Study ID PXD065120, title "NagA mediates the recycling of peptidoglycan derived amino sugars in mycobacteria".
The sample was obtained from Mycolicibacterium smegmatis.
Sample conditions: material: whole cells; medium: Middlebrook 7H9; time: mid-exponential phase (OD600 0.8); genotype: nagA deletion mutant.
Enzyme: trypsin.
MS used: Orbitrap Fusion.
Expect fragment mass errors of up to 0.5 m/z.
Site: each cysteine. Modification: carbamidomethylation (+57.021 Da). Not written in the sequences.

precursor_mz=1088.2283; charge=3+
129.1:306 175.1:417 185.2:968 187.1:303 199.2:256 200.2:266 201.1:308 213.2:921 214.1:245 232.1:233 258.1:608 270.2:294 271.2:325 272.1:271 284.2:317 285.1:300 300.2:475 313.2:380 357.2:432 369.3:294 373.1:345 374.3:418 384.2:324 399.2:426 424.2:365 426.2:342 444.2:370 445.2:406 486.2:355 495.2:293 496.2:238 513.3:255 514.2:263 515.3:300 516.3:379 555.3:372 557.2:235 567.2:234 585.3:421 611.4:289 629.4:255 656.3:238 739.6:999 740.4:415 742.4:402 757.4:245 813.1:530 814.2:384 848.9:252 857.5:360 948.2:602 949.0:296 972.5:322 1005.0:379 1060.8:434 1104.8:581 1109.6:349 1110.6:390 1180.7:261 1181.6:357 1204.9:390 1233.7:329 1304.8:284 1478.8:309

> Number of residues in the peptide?
33 amino acid residues.

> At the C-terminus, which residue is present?
R (arginine).

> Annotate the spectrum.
{"175.1": "y1", "374.3": "y3", "445.2": "y4", "516.3": "y5", "629.4": "y6", "742.4": "y7", "857.5": "y8", "972.5": "y9", "1109.6": "y10", "1180.7": "y11", "813.1": "y15^2", "848.9": "y16^2", "948.2": "y19^2", "213.2": "b2", "284.2": "b3", "399.2": "b4", "200.2": "b4^2", "585.3": "b6", "656.3": "b7", "611.4": "y6-H2O", "567.2": "b6-H2O", "185.2": "a2"}

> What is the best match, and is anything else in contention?
VLADADAAESLAQLGAAAFPSLAHDDLLAAAQR (99%)

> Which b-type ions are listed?
b2, b3, b4, b6 and b7.